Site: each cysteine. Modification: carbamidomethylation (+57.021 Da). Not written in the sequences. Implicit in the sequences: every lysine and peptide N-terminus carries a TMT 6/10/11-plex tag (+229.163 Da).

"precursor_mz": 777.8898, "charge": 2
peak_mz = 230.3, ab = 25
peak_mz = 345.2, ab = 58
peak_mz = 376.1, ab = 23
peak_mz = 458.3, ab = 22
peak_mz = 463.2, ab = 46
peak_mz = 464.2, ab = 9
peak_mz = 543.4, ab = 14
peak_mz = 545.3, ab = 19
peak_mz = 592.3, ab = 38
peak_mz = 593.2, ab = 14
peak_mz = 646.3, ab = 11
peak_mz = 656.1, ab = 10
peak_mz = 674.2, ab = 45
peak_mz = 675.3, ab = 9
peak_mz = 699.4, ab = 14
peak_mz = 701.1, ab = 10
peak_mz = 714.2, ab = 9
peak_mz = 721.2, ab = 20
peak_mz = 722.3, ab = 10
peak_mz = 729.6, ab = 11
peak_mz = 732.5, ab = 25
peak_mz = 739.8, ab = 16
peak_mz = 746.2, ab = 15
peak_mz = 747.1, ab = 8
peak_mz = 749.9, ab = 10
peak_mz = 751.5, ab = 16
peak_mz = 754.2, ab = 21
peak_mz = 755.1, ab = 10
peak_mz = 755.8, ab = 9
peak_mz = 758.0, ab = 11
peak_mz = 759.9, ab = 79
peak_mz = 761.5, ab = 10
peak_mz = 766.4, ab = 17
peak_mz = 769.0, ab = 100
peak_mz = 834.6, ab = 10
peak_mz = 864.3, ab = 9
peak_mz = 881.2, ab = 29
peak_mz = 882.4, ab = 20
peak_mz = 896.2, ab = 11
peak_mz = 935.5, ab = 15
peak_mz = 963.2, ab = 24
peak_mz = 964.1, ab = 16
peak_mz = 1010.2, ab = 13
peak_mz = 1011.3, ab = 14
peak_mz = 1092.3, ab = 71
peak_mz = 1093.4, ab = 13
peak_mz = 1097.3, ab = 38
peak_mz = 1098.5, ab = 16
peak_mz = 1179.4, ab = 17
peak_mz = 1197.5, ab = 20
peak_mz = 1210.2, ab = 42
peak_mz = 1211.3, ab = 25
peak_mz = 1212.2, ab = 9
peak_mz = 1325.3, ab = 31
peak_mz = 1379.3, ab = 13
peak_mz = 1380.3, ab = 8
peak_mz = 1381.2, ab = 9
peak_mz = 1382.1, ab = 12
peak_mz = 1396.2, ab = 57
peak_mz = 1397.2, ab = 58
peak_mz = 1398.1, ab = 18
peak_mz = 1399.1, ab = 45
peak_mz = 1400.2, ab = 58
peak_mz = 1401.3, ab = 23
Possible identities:
- DLSECEESK (confident)
Modifications: only the fixed ones
Intensity explained: 49%
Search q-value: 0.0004
Precursor neutral mass: 1553.765 Da
Order taken from the database: none
Identified fragments: 376.1 -> y1 +K, 463.2 -> y2 +S, 592.3 -> y3 +E, 721.2 -> y4 +E, 881.2 -> y5 +C, 1010.2 -> y6 +E, 1097.3 -> y7 +S, 1210.2 -> y8 +L, 345.2 -> b1 +D, 458.3 -> b2 +L, 545.3 -> b3 +S, 674.2 -> b4 +E, 963.2 -> b6 +CE, 1092.3 -> b7 +E, 1179.4 -> b8 +S, 864.3 -> y5-NH3, 656.1 -> b4-H2O, 769.0 -> prec-H2O++, 464.2 -> y2 isotope, 593.2 -> y3 isotope, 675.3 -> b4 isotope, 722.3 -> y4 isotope, 964.1 -> b6 isotope, 1093.4 -> b7 isotope, 1098.5 -> y7 isotope, 1211.3 -> y8 isotope

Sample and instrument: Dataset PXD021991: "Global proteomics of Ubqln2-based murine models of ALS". Species listed for the study: Homo sapiens and Mus musculus. Conditions of this sample: material: hippocampus; tmt channels: Ubqln2 knockout and wild type littermates mixed; method: TMT10-plex SPS-MS3, Orbitrap Fusion; fraction: 5. The protease used was trypsin. Fragmentation by CID. MS2 resolution: low (0.5 m/z tolerance).